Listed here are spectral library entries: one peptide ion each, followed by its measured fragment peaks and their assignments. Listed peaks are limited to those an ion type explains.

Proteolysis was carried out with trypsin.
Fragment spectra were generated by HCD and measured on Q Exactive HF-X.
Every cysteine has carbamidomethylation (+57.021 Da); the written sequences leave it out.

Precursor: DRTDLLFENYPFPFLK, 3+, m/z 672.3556
(102.057, 15) imm. E
(120.083, 93) imm. F
(129.104, 7) y1-H2O
(130.088, 8) y1-NH3
(136.078, 100) imm. Y
(147.115, 15) y1
(216.100, 3) internal EN-CO
(217.136, 17) internal PF-CO
(226.085, 9) internal EN-H2O
(233.169, 4) internal LF-CO
(244.096, 7) internal EN
(245.131, 26) internal PF
(249.126, 4) internal FE-CO
(250.122, 10) internal NY-CO
(260.199, 16) y2
(261.161, 4) internal LF
(277.120, 14) internal FE
(278.117, 4) internal NY
(342.185, 3) internal PFP
(358.216, 14) internal PFL
(374.728, 17) y6(2+)
(391.166, 11) internal FEN
(407.269, 3) y3
(431.234, 4) b7(2+)
(456.262, 3) y7(2+)
(488.219, 18) b4
(489.259, 4) internal PFPF
(495.752, 4) b8(2+)
(504.325, 75) y4
(601.303, 46) b5
(634.310, 11) b10(2+)
(651.401, 16) y5
(686.393, 7) a6
(714.388, 86) b6
(748.450, 94) y6
(861.458, 36) b7
(911.510, 9) y7
(990.504, 28) b8
(1008.527, 4) y8-NH3
(1025.562, 13) y8
(1076.546, 4) a9
(1087.523, 4) b9-NH3
(1104.544, 35) b9
(1154.601, 3) y9
(1155.599, 4) y9 iso1
(1239.620, 5) a10
(1267.610, 7) b10
(1284.639, 5) y10-NH3
Confidence in the match: very strong

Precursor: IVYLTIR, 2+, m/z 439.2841
(136.077, 11) imm. Y
(158.095, 1) y1-NH3
(175.121, 11) y1
(185.167, 61) a2
(187.147, 1) internal LT-CO
(213.163, 22) b2
(215.141, 2) internal LT
(235.147, 2) internal VY-CO
(249.163, 4) internal YL-CO
(263.143, 2) internal VY
(271.180, 3) y2-NH3
(277.160, 2) internal YL
(288.207, 5) y2
(372.229, 4) y3-NH3
(376.227, 2) b3
(378.208, 2) internal YLT
(389.257, 12) y3
(502.341, 17) y4
(648.381, 3) y5-NH3
(665.407, 100) y5
(764.477, 17) y6
Confidence in the match: very strong

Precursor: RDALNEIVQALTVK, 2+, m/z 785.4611
(129.104, 63) y1-H2O
(130.088, 44) y1-NH3
(147.115, 82) y1
(246.184, 59) y2
(268.169, 65) internal ALT-H2O
(286.182, 32) internal ALT
(313.192, 21) internal QAL
(347.233, 64) y3
(406.723, 26) b7(2+)
(456.260, 32) b4
(460.321, 21) y4
(520.288, 44) b9(2+)
(531.360, 25) y5
(555.806, 99) b10(2+)
(653.867, 55) b12-H2O(2+)
(662.872, 37) b12(2+)
(699.352, 22) b6
(776.453, 70) parent-H2O(2+)
(776.953, 100) parent-NH3(2+)
(812.443, 49) b7
(911.506, 51) b8
(1039.566, 36) b9
(1082.607, 27) a10
(1110.599, 53) b10
(1223.695, 55) b11
(1306.730, 24) b12-H2O
(1307.714, 26) b12-NH3
(1324.746, 39) b12
(1423.813, 29) b13
Confidence in the match: very strong

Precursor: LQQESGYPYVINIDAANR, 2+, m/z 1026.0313
(101.073, 6) imm. Q
(136.078, 6) imm. Y
(175.121, 8) y1
(225.127, 5) b2-NH3
(230.117, 2) internal QE-CO
(240.101, 6) internal QE-H2O
(242.153, 24) b2
(257.128, 6) internal QQ
(258.111, 12) internal QE
(289.165, 4) y2
(308.128, 3) internal SGY
(327.136, 3) internal QES-H2O
(345.144, 5) internal QES
(353.184, 3) b3-NH3
(360.200, 9) y3
(370.213, 12) b3
(386.171, 2) internal QQE
(431.242, 20) y4
(482.231, 2) b4-NH3
(499.258, 6) b4
(546.272, 14) y5
(586.288, 2) b5
(623.342, 3) y11(2+)
(625.298, 2) b6-H2O
(659.355, 6) y6
(773.403, 22) y7
(788.364, 7) b7-H2O
(886.489, 22) y8
(896.452, 4) y16-H2O(2+)
(985.556, 10) y9
(1148.617, 5) y10
(1228.651, 3) y11-NH3
(1245.675, 100) y11
(1408.740, 7) y12
(1465.762, 11) y13
(1552.797, 12) y14
(1681.844, 5) y15
Confidence in the match: very strong

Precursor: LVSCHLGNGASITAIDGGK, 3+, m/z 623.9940
(110.073, 12) imm. H
(129.104, 67) y1-H2O
(130.088, 16) y1-NH3
(143.120, 10) internal LG-CO
(147.115, 37) y1
(171.115, 6) internal LG
(172.073, 6) internal GN
(173.095, 6) internal TA
(173.131, 20) internal SI-CO
(185.167, 100) a2
(186.126, 19) y2-H2O
(187.110, 5) y2-NH3
(187.147, 7) internal IT-CO
(201.126, 11) internal SI
(204.137, 7) y2
(213.163, 29) b2
(215.142, 12) internal IT
(229.122, 5) internal ID
(251.153, 5) internal HL
(261.159, 41) y3
(376.187, 30) y4
(385.133, 17) internal SCH
(469.734, 5) b9(2+)
(489.272, 24) y5
(498.218, 10) internal SCHL
(539.765, 8) b11-H2O(2+)
(560.311, 38) y6
(597.293, 7) b5
(661.360, 88) y7
(705.880, 11) y15(2+)
(710.380, 6) b6
(774.446, 17) y8
(820.406, 7) y17-H2O(2+)
(820.900, 12) y17-NH3(2+)
(829.412, 28) y17(2+)
(861.478, 36) y9
(878.949, 6) y18(2+)
(881.440, 5) b8
(938.468, 8) b9
(989.542, 7) y11
(1009.503, 11) b10
(1078.519, 18) b11-H2O
(1096.534, 12) b11
(1160.606, 12) y13
(1273.680, 5) y14
Confidence in the match: very strong